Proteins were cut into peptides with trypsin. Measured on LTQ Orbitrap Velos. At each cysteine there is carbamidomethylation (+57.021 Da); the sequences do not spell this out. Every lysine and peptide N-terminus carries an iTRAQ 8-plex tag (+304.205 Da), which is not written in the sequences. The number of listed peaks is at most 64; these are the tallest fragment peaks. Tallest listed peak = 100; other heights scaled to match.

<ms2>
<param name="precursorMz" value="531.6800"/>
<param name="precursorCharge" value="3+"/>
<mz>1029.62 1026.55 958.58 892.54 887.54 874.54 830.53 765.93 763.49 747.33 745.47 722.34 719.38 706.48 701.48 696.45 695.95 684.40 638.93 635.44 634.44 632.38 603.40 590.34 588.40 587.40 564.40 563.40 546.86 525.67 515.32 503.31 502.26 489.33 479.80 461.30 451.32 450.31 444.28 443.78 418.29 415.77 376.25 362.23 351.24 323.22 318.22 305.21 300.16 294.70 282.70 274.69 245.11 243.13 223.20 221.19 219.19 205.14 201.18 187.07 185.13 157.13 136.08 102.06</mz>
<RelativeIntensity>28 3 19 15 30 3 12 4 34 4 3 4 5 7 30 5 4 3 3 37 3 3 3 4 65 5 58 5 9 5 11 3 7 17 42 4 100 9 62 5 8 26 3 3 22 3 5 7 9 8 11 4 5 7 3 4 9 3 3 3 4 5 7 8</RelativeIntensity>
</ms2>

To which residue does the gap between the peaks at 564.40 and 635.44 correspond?
Peak-to-peak difference 71.04; matches alanine (A), residue mass 71.04.

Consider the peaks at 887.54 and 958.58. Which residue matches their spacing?
The observed gap, 71.04, agrees with the residue mass of alanine (A), 71.04.

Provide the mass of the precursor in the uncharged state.
Evaluating 3 × (m/z − 1.00728) gives 1592.018 Da.

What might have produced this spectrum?
ALVIEGAALK [99%]

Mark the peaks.
* 451.32 = y1
* 564.40 = y2
* 282.70 = y2++
* 635.44 = y3
* 318.22 = y3++
* 706.48 = y4
* 763.49 = y5
* 892.54 = y6
* 503.31 = y7++
* 376.25 = b1
* 489.33 = b2
* 588.40 = b3
* 701.48 = b4
* 830.53 = b5
* 887.54 = b6
* 958.58 = b7
* 1029.62 = b8
* 525.67 = precursor-H2O+++
* 157.13 = int AL-CO
* 185.13 = int AL
* 187.07 = int EG
* 243.13 = int IE
* 300.16 = int IEG
* 102.06 = imm E
* 305.21 = whole tag

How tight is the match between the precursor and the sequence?
Theoretical m/z = 531.6780, thus error = +3.7 ppm.

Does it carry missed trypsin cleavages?
The peptide contains none.

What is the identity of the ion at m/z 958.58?
m/z 958.58 corresponds to b7, i.e. the first 7 residues (ALVIEGA), charge 1+.